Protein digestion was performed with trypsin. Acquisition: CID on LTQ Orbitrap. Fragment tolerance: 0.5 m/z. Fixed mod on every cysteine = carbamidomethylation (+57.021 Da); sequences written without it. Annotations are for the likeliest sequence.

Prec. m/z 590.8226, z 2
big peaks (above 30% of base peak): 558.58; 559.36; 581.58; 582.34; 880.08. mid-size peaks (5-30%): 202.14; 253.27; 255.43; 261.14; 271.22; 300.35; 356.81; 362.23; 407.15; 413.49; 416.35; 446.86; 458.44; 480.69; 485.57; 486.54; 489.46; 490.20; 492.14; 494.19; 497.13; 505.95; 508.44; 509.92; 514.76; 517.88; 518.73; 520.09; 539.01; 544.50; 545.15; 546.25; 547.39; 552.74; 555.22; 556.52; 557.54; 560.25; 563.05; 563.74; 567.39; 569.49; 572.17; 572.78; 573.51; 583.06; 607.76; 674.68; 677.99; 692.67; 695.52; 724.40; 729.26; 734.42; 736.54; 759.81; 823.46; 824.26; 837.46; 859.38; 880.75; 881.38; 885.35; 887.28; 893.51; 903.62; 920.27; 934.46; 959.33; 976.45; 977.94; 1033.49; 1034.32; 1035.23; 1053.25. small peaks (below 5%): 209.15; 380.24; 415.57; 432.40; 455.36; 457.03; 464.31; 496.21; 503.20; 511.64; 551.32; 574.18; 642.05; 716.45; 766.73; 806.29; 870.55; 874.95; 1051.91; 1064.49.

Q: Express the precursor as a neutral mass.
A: 1179.631 Da, which is the difference m/z − 1.00728 multiplied by 2.

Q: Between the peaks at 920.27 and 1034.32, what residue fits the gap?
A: The difference is 114.05, which corresponds to asparagine (N), residue mass 114.04.

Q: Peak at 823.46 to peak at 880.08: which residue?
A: Peak-to-peak difference 56.62; matches glycine (G), residue mass 57.02.

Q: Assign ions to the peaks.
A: 261.14 (y2), 823.46 (y7), 880.08 (y8), 490.20 (y9^2+), 547.39 (y10^2+), 920.27 (b9), 1034.32 (b10), 503.20 (y4-H2O), 806.29 (y7-NH3), 642.05 (b7-H2O), 581.58 (precursor-H2O^2+), 1035.23 (b10 isotope)

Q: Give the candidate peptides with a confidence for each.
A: SNVGKSSFINK
Confidence: 99%

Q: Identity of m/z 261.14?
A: It is y2 at m/z 261.14: the last 2 residues (NK), charge 1+.

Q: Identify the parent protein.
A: Probable GTP-binding protein EngB (engB, A0A2T5ILL3), residues 32 to 42.

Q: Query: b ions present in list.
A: b9 and b10.

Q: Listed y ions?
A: y2, y7, y8, y9 and y10.